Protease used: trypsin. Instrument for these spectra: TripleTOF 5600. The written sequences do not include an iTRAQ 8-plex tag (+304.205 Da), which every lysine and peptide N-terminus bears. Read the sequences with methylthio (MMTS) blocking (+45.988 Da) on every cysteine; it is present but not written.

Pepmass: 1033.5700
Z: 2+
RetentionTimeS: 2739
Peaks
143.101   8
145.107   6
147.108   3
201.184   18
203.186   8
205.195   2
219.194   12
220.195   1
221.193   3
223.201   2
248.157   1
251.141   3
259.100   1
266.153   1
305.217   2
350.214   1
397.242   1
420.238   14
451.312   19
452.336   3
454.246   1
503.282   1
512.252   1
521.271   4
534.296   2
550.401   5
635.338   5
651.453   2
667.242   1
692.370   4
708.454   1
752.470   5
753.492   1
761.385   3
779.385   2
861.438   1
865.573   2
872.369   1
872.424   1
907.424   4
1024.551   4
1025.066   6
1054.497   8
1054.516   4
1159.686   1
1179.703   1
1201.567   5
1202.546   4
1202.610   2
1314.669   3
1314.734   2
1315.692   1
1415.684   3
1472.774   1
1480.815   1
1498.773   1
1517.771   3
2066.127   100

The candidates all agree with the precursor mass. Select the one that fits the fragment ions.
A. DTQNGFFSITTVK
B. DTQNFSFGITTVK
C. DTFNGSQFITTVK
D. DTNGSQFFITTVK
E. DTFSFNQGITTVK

DTNGSQFFITTVK, listed as D.

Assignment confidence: very high, 99%
Peaks accounted for:
y1: 451.31
y4: 752.47
y5: 865.57
y7: 1159.69
b1: 420.24
b3: 635.34
b5: 779.39
b7: 1054.52
b8: 1201.57
b9: 1314.67
b10: 1415.68
b2-H2O: 503.28
b5-H2O: 761.39
b11-H2O: 1498.77
parent-H2O^2: 1024.55
parent-NH3^2: 1025.07
parent: 2066.13
int NGS: 259.10